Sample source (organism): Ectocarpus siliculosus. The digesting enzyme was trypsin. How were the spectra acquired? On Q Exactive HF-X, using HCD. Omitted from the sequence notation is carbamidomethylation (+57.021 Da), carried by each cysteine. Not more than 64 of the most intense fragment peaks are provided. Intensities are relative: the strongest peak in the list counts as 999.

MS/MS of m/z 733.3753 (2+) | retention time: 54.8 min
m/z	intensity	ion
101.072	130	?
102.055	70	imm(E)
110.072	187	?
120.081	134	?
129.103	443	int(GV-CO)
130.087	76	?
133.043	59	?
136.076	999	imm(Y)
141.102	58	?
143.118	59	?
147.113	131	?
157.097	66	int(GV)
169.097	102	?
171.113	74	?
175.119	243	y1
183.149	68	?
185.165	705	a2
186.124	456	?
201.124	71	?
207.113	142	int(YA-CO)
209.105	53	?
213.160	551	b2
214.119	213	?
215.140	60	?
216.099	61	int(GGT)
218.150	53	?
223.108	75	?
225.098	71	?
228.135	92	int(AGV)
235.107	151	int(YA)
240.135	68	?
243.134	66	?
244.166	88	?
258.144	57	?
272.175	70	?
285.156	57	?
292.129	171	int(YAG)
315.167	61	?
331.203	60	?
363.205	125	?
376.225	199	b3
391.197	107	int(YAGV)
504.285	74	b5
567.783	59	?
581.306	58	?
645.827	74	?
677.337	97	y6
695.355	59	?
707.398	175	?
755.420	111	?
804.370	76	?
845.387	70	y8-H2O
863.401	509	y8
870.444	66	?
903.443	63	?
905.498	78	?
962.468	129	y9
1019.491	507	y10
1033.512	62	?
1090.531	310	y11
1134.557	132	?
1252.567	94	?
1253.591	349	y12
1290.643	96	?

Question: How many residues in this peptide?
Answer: 14 residues in total.

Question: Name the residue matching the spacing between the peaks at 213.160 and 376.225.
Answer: They sit 163.065 apart, and that matches tyrosine (Y) (residue mass 163.063).

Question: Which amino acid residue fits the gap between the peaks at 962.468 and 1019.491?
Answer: The distance between the peaks is 57.023, which fits the residue mass of glycine (G), 57.021.

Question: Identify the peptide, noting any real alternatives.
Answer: {"VIYAGVEGGGTTWR": 0.99}

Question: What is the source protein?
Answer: fructokinase (Esi_0087_0031, D7G853), residues 2 to 15.

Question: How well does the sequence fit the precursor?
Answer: The computed m/z is 733.3753; the error is therefore -0.1 ppm.